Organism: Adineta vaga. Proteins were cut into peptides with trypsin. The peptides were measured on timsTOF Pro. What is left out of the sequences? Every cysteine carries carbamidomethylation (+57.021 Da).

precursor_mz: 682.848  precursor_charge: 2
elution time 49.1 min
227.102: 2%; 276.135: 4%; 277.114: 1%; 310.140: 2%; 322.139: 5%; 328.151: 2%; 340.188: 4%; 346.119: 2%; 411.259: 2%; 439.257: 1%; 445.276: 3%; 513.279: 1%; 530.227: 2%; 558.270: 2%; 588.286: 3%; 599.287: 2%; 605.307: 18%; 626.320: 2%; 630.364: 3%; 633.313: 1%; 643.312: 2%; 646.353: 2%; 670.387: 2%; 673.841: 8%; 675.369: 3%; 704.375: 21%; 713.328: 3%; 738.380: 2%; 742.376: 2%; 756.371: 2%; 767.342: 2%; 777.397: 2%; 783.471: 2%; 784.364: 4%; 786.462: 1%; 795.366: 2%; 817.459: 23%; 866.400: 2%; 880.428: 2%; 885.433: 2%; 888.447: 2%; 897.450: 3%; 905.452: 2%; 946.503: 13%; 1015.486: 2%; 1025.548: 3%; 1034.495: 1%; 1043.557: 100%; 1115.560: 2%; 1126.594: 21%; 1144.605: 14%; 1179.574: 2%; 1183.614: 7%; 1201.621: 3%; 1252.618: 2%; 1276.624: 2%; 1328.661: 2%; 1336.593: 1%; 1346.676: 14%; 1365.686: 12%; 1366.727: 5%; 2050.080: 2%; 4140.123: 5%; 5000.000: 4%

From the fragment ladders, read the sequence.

The 2+ precursor at m/z 682.848 corresponds to a neutral mass of 1363.681 Da.

In the y series, reading runs from the C-terminus and begins at water plus a proton (19.018):
y ion 445.276: +426.258 = a gap, left open
y ion 605.307: +160.031 = C(+57.02)
y ion 704.375: +99.068 = V
y ion 817.459: +113.084 = L/I
y ion 946.503: +129.044 = E
y ion 1043.557: +97.054 = P
y ion 1144.605: +101.048 = T
y ion 1201.621: +57.016 = G
Difference between MH+ and the last y ion: 163.07 = Y

So far the sequence reads YGTPELVC(426.258 Da), with masses in place of the unread parts. L is written for L/I.

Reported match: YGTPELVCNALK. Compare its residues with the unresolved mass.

Gap 426.258 -> NALK (426.259)
Calculated mass 1363.681 Da; observed 1363.681 Da.

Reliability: 0.99
Identified fragments:
227.10 → internal PE
310.14 → internal TPE-18
322.14 → b3
328.15 → internal TPE
340.19 → internal PEL
346.12 → internal CNA
439.26 → internal PELV
445.28 → y4
513.28 → y9-18^2
530.23 → b5-18
588.29 → y5-17
599.29 → internal PELVC
605.31 → y5
643.31 → b6-18
673.84 → precursor-18^2
704.38 → y6
713.33 → internal PELVCN
742.38 → b7-18
817.46 → y7
946.50 → y8
1025.55 → y9-18
1043.56 → y9
1126.59 → y10-18
1144.61 → y10
1183.61 → y11-18
1201.62 → y11